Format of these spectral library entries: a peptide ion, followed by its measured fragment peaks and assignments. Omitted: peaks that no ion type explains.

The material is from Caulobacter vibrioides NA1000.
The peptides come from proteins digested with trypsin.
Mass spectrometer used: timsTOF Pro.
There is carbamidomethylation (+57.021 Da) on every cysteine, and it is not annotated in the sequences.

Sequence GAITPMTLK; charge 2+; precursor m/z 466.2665
[
> 242.148 : 2 "b3"
> 260.192 : 2 "y2"
> 295.171 : 5 "y5(2+)"
> 325.182 : 2 "b4-H2O"
> 337.184 : 3 "y6-NH3(2+)"
> 343.197 : 11 "b4"
> 361.243 : 14 "y3"
> 431.193 : 10 "TPMT internal"
> 440.254 : 2 "b5"
> 492.282 : 12 "y4"
> 571.323 : 10 "y5-H2O"
> 589.334 : 100 "y5"
> 672.375 : 9 "y6-H2O"
> 690.383 : 65 "y6"
> 767.411 : 3 "b8-H2O"
> 803.468 : 15 "y7"
]
Confidence: 99%

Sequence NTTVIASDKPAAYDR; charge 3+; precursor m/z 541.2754
[
> 199.074 : 2 "b2-NH3"
> 299.135 : 3 "b3-H2O"
> 368.227 : 3 "KPAA internal"
> 398.203 : 10 "b4-H2O"
> 399.186 : 3 "b4-NH3"
> 410.717 : 3 "y7(2+)"
> 416.213 : 4 "b4"
> 453.207 : 4 "y3"
> 511.283 : 5 "b5-H2O"
> 524.248 : 7 "y4"
> 547.267 : 49 "y10(2+)"
> 594.808 : 3 "y11-H2O(2+)"
> 595.279 : 16 "y5"
> 692.332 : 81 "y6"
> 694.859 : 11 "y13-H2O(2+)"
> 820.425 : 13 "y7"
> 935.450 : 8 "y8"
> 1022.486 : 37 "y9"
> 1093.526 : 14 "y10"
> 1206.605 : 100 "y11"
> 1305.674 : 57 "y12"
> 1406.725 : 98 "y13"
> 1507.767 : 16 "y14"
]
Confidence: 99%

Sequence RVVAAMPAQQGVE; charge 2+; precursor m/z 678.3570
[
> 247.126 : 5 "y2"
> 304.150 : 6 "y3"
> 363.204 : 9 "b7(2+)"
> 414.197 : 14 "y4-H2O"
> 425.212 : 14 "PAQQ internal"
> 497.313 : 7 "b5"
> 600.364 : 5 "a6"
> 628.357 : 100 "b6"
> 728.356 : 44 "y7"
> 768.450 : 6 "a8"
> 796.451 : 32 "b8"
> 859.400 : 5 "y8"
> 924.508 : 37 "b9"
> 1052.557 : 5 "b10"
> 1109.584 : 67 "b11"
]
Confidence: 99%

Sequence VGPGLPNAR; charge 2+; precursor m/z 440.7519
[
> 229.126 : 1 "y4(2+)"
> 246.153 : 3 "y2"
> 268.164 : 3 "PGL internal"
> 325.183 : 2 "LPN internal"
> 391.215 : 2 "y8(2+)"
> 431.746 : 1 "precursor-H2O(2+)"
> 457.250 : 100 "y4"
> 570.337 : 18 "y5"
> 627.356 : 67 "y6"
> 724.406 : 46 "y7"
> 764.403 : 1 "y8-NH3"
> 781.437 : 22 "y8"
]
Confidence: 99%